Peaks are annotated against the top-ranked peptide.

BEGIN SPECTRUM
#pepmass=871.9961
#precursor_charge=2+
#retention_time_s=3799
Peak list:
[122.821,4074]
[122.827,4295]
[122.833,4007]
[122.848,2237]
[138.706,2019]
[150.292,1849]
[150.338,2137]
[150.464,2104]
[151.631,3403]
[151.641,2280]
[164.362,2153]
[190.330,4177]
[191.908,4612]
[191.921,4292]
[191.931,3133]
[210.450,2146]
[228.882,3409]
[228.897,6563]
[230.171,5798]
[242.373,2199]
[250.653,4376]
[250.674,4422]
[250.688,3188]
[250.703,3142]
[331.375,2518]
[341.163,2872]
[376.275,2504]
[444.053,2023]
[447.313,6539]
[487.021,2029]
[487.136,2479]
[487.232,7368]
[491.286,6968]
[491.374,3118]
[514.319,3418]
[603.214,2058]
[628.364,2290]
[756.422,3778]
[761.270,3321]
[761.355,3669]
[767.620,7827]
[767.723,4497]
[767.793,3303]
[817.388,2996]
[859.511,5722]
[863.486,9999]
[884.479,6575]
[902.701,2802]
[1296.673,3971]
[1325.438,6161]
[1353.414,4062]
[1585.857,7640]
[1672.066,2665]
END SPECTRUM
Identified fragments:
* 863.486 = precursor-NH3++
* 884.479 = b6+
* 447.313 = y2+
* 230.171 = intact tag
* 859.511 = y6+
* 1296.673 = b10+
* 756.422 = b5+
* 514.319 = b3+
* 376.275 = y1+
* 628.364 = b4+
Best match: [+229.1629]-NGLNQQPISDAK[+229.1629]
Chance of being right: 99%
Runners-up: none
PTMs: a TMT 6/10/11-plex tag on the N-terminus and a TMT 6/10/11-plex tag on K12
Formula: C69[13C]8H129N19[15N]2O24
Theoretical neutral mass: 1741.9728 Da
Precursor mass error: +2.8 ppm
Precursor neutral mass: 1741.978 Da
Residues whose order the peaks leave open: N1-L3, P7-D10

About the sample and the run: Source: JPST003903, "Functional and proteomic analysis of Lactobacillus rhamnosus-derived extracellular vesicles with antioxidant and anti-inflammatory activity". Source species: Lacticaseibacillus rhamnosus. Sample details: strain: BS-Pro-8 (KCTC 15876BP); material: bacterial vesicles (extracellular vesicles and cell-derived vesicles, pooled); method: TMT 6-plex, nano-LC C18, Orbitrap Exploris 480; tmt channels: extracellular vesicles and cell-derived vesicles. Cleaved with trypsin. Precursor fragmentation: HCD.